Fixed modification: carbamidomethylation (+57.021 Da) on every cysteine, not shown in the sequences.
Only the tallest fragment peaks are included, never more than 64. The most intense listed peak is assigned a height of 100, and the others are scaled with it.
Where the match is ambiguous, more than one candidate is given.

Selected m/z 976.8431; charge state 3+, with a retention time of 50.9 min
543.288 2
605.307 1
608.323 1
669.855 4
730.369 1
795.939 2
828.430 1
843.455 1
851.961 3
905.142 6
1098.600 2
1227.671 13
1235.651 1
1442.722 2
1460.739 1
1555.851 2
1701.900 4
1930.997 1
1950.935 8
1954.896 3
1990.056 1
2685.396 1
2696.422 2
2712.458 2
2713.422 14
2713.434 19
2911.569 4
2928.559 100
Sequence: SKPETGEVIGVFESLQPSDTDLGAKVPK, toss-up, 60%; alternatively anything else, toss-up, 40%
Measured neutral mass: 2927.507 Da
Fragment ions:
| m/z | ion |
|---|---|
| 543.288 | b(5) |
| 669.855 | y(13)-NH3++ |
| 828.430 | b(8) |
| 905.142 | y(26)+++ |
| 1227.671 | y(12) |
| 1235.651 | y(24)-NH3++ |
| 1442.722 | b(14)-H2O |
| 1460.739 | b(14) |
| 1555.851 | y(15) |
| 1701.900 | b(16) |
| 2685.396 | b(26) |
| 2696.422 | y(26)-NH3 |
| 2713.422 | y(26) |
| 2928.559 | parent |

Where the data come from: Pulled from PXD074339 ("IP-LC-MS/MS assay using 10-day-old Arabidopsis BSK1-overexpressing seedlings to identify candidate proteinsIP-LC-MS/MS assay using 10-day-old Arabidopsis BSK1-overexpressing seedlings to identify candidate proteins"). The biological material was derived from Arabidopsis thaliana. Sample conditions: material: seedlings; time: 10 days; extract: anti-GFP immunoprecipitation. Cleavage enzyme: trypsin. Spectra from timsTOF Pro, fragmentation method CID.